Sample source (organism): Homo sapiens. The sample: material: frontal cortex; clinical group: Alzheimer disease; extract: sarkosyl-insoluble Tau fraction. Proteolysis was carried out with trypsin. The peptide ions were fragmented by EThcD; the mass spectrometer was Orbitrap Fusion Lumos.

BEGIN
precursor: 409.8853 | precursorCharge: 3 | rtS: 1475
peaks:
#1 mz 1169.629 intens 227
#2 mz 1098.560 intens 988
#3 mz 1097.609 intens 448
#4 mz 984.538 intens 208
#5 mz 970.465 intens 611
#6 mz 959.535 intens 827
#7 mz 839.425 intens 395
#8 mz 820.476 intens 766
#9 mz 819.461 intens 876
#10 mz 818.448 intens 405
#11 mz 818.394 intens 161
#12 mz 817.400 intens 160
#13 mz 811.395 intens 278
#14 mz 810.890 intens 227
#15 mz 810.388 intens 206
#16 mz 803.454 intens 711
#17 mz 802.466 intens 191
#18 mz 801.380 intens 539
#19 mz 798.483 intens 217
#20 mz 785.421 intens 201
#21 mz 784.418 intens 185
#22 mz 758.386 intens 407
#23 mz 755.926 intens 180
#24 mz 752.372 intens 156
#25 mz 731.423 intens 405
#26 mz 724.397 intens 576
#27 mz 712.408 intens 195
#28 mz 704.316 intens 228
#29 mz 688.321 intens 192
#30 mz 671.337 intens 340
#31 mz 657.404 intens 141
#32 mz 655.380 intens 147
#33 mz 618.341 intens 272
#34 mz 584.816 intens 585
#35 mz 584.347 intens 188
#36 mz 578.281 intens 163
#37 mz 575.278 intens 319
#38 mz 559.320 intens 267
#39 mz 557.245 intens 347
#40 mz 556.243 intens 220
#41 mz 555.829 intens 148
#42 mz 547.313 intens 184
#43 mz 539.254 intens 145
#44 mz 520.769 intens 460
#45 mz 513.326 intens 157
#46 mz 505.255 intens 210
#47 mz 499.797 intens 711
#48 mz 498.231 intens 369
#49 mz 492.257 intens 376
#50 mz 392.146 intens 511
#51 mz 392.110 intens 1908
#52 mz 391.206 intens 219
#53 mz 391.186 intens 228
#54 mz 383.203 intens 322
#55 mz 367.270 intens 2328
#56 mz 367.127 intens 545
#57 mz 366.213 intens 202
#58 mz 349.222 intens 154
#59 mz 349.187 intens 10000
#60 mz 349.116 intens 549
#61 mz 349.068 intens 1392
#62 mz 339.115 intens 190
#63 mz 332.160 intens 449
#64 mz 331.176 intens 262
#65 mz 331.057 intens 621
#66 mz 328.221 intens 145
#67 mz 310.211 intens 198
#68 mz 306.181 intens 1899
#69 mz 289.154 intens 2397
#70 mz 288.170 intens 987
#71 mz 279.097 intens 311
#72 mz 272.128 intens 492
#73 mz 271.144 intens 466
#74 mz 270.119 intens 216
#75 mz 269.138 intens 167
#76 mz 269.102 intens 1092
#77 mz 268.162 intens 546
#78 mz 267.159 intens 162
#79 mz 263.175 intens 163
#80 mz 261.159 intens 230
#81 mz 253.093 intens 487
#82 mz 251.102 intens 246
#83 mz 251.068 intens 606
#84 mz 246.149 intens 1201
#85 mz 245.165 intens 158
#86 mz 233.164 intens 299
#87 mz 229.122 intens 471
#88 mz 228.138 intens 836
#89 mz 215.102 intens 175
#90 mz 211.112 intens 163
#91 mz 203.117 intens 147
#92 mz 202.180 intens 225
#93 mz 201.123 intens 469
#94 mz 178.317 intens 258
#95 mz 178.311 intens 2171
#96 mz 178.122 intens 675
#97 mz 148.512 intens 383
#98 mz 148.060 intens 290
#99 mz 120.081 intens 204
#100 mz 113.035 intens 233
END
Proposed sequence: DHLDLLDMKK
Estimated probability: 0.90
Next best: none
Modified residues: none; Elemental formula: C53H90N14O17S; Mass error: +0.9 ppm; Share of listed intensity explained: 11%; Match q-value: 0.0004; From protein: Reticulon-3 (RTN3, O95197); Residues: 120-129; Measured neutral mass: 1226.634 Da; Order not fixed by the main ion series: D1-H2
Assigned peaks:
m/z 253.093: b2
m/z 270.119: c2
m/z 366.213: z6++
m/z 383.203: c3
m/z 498.231: c4
m/z 505.255: z4
m/z 618.341: z5
m/z 724.397: c6
m/z 731.423: z6
m/z 839.425: c7
m/z 959.535: z8
m/z 970.465: c8
m/z 1098.560: c9